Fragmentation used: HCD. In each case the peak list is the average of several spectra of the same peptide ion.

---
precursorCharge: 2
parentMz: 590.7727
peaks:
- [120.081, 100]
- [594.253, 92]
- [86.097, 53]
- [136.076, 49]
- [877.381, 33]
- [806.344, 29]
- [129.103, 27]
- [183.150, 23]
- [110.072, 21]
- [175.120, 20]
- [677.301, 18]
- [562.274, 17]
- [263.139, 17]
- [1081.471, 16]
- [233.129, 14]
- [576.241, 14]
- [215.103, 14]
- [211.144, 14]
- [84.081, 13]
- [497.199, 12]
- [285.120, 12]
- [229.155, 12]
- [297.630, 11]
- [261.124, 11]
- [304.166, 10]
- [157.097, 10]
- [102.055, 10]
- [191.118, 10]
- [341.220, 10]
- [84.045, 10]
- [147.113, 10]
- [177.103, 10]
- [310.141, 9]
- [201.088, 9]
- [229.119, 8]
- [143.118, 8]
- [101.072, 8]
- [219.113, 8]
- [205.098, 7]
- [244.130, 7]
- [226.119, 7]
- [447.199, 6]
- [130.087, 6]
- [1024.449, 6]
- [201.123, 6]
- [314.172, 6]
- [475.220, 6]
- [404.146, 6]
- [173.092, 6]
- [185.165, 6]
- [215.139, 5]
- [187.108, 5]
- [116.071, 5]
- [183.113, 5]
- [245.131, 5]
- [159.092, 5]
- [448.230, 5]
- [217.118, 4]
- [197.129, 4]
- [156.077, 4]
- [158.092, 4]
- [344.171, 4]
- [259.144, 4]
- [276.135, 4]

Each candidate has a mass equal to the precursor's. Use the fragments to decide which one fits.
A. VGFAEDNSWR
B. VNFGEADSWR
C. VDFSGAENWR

Which one? A, VGFAEDNSWR.

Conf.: 0.99
Peak assignments:
175.120 → y1 +R
448.230 → y3 +SW
562.274 → y4 +N
677.301 → y5 +D
806.344 → y6 +E
877.381 → y7 +A
1024.449 → y8 +F
1081.471 → y9 +G
157.097 → b2 +VG
304.166 → b3 +F
158.092 → y1-17
344.171 → y2-17
129.103 → a2
276.135 → internal GFA
84.045 → Imm-E-18
102.055 → Imm-E
120.081 → Imm-F
159.092 → Imm-W